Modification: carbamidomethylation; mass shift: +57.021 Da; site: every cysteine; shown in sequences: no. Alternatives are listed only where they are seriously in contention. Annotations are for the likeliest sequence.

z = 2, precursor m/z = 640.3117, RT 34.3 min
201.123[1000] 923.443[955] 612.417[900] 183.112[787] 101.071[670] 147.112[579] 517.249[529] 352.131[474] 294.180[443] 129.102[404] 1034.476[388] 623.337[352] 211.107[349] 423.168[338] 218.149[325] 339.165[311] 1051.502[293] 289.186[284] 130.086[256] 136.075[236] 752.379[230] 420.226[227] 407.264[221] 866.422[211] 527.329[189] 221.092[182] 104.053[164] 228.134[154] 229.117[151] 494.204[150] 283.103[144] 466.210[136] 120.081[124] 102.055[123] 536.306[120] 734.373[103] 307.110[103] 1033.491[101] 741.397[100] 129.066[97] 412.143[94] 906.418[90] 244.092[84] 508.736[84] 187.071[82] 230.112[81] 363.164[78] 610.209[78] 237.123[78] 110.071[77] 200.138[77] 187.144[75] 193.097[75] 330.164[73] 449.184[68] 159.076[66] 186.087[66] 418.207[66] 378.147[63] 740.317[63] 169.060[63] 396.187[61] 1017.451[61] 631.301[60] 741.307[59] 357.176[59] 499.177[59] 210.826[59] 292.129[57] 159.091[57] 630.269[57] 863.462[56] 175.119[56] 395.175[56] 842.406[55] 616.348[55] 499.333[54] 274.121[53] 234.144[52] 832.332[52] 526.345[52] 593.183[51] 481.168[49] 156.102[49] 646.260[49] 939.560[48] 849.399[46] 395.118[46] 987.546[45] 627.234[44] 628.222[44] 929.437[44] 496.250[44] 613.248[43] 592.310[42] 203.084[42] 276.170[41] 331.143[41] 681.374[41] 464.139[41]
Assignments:
  101.071 Imm-Q
  102.055 a1
  120.081 Imm-F
  129.102 y1-H2O
  130.086 y1-NH3
  147.112 y1
  186.087 int(QG)
  200.138 int(VQ-CO)
  201.123 a2
  211.107 b2-H2O
  228.134 int(VQ)
  229.117 b2
  244.092 int(NE)
  276.170 y2-H2O
  294.180 y2
  330.164 int(SEL)
  339.165 b3-H2O
  357.176 b3
  396.187 b4-H2O
  407.264 y3
  517.249 y9-H2O++
  536.306 y4
  623.337 y5
  631.301 prec-H2O++
  734.373 y6-H2O
  752.379 y6
  849.399 y7-NH3
  866.422 y7
  906.418 y8-NH3
  923.443 y8
  1033.491 y9-H2O
  1034.476 y9-NH3
  1051.502 y9
Peptide matches:
#1 EVQGNESELFK (near certain, 99%)
Chemical formula: C55H86N14O21; Mass error: -0.3 ppm; Intensity explained: 53%; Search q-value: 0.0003; From protein: Gelsolin-like protein 1 (LOC116300247, A0A6P8IE69); Residues: 130-140; Precursor neutral mass: 1278.609 Da

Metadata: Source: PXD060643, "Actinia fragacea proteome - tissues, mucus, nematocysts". The sample was taken from Actinia fragacea. Conditions of this sample: material: nematocysts; extract: SDT buffer protein extract, trypsin digest. The sample was digested using trypsin. Acquisition was done on Q Exactive HF.